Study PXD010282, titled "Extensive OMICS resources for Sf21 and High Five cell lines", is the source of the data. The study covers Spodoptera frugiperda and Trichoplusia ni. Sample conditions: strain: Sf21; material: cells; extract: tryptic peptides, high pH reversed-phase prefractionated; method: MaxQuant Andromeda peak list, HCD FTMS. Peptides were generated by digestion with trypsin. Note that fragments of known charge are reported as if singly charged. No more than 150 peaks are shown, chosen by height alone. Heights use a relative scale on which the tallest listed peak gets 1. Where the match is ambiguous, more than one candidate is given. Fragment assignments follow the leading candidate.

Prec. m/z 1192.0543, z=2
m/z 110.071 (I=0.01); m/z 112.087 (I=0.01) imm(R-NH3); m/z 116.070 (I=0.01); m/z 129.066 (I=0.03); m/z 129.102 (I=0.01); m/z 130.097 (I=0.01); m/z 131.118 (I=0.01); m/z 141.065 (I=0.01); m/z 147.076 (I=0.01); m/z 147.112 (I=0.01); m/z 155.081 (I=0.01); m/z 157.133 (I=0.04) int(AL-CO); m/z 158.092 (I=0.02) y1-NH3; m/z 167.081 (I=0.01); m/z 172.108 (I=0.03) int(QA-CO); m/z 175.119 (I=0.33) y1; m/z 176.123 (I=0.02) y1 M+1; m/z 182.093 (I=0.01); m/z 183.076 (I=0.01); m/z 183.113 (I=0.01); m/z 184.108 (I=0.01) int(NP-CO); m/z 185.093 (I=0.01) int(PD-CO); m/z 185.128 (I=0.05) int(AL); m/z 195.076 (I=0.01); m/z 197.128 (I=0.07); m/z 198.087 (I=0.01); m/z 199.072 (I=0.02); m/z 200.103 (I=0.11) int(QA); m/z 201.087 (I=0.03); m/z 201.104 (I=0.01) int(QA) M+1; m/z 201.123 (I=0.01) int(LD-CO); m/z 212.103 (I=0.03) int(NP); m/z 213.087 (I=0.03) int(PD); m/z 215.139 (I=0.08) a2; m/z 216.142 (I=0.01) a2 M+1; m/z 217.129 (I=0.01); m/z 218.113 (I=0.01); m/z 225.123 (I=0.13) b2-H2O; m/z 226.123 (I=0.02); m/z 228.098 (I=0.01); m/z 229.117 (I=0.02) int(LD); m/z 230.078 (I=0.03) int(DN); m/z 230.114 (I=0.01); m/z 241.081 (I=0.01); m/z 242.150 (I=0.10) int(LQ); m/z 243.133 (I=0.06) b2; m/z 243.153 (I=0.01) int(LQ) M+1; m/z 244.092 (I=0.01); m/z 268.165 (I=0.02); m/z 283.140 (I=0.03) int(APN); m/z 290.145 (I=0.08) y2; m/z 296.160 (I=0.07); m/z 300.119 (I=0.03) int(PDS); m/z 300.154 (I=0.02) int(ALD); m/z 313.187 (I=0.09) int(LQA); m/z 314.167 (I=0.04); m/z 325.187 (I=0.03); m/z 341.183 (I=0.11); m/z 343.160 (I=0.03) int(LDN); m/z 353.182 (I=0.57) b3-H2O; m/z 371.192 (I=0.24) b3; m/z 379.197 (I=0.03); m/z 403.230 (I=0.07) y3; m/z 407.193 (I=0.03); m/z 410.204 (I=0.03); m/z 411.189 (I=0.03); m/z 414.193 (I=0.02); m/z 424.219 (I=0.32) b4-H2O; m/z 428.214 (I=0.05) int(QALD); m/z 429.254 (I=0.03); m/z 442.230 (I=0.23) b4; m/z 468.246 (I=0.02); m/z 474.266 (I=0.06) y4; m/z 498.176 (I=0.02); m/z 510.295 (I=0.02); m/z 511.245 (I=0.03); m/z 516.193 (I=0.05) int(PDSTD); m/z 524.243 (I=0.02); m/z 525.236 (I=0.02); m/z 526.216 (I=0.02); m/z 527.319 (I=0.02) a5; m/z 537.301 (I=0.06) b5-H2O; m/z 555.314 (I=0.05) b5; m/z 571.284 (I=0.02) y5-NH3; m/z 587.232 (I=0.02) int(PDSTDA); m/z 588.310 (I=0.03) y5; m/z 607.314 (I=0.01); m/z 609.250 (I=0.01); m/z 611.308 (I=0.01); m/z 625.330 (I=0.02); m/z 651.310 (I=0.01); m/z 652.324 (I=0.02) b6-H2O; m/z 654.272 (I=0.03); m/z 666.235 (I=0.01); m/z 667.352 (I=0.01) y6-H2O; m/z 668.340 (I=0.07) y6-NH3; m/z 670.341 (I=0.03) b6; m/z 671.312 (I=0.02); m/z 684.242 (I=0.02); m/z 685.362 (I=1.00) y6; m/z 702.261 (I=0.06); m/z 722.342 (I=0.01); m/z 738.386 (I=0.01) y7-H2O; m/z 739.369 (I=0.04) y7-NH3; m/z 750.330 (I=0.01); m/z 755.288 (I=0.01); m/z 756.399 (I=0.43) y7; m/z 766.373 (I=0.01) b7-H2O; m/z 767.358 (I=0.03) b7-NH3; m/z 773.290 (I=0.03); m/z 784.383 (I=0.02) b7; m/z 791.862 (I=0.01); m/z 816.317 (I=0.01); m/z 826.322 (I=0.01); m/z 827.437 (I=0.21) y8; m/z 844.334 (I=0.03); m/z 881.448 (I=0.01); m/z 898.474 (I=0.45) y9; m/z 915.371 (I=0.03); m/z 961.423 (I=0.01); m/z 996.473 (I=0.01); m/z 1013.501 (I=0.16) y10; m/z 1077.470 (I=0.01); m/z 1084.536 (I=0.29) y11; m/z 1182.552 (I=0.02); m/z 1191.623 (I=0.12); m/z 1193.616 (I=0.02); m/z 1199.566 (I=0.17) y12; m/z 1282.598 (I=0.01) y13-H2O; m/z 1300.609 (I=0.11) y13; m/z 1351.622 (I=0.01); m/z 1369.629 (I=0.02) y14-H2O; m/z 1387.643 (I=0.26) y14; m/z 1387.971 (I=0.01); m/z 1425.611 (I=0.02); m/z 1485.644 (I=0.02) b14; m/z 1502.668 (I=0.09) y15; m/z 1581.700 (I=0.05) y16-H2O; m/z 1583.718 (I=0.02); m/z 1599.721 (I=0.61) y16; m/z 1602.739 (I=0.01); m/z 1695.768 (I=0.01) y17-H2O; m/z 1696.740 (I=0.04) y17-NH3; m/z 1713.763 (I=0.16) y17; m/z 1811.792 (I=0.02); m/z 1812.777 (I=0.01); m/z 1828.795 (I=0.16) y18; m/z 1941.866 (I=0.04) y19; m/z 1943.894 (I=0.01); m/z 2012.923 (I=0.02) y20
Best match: ELQALDNPDSTDADAAAPNALDR 99%
Molecular formula: C97H155N29O41
Calculated mass: 2382.0935 Da
Mass error: +0.2 ppm
Residues whose order the peaks leave open: E1-L2